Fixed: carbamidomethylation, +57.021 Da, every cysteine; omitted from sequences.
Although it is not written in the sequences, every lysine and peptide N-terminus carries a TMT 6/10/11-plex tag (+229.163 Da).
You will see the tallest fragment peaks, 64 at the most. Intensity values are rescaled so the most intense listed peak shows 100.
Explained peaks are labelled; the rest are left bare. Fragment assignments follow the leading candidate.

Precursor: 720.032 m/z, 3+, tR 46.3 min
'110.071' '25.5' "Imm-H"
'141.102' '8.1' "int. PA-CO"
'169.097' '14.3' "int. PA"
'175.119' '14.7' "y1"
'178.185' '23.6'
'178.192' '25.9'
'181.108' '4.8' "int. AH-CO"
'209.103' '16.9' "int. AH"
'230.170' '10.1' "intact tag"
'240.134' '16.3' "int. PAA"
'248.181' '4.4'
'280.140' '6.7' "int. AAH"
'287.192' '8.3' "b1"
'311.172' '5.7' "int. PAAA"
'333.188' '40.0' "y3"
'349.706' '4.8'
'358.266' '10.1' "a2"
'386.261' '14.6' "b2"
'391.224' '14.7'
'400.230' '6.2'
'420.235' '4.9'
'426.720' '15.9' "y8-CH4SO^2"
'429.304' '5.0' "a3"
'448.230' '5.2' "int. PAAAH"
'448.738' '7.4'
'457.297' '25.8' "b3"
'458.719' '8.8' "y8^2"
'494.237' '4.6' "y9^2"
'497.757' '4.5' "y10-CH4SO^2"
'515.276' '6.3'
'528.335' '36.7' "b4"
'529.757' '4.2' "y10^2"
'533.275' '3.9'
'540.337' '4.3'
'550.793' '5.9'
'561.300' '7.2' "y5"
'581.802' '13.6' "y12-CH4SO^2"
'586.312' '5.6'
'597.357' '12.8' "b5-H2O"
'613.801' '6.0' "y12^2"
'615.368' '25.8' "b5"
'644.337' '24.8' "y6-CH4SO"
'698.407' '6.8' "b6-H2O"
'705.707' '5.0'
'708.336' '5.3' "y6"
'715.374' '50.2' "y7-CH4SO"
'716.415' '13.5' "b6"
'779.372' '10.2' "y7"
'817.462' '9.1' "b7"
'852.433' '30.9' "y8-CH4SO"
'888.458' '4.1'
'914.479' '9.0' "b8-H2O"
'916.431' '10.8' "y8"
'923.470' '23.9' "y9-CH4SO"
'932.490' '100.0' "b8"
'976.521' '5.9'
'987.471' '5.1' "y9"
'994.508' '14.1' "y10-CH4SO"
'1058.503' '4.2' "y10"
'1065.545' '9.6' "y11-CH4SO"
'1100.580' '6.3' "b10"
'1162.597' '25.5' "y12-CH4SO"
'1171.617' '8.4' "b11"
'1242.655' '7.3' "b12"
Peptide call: GVAASTTDPAAAHAM(+15.99)LDSAR - 99%
PTMs: oxidation on M15 | Molecular formula: C86[13C]4H149N26[15N]O32S | Calculated mass: 2157.0687 Da | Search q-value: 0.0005 | Protein match: Talin-2 (TLN2, Q9Y4G6) | Organism: Homo sapiens

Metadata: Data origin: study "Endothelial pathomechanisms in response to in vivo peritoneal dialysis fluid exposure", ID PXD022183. Organism of origin: Homo sapiens. The sample was digested using trypsin. Fragmentation: HCD; instrument: Q Exactive.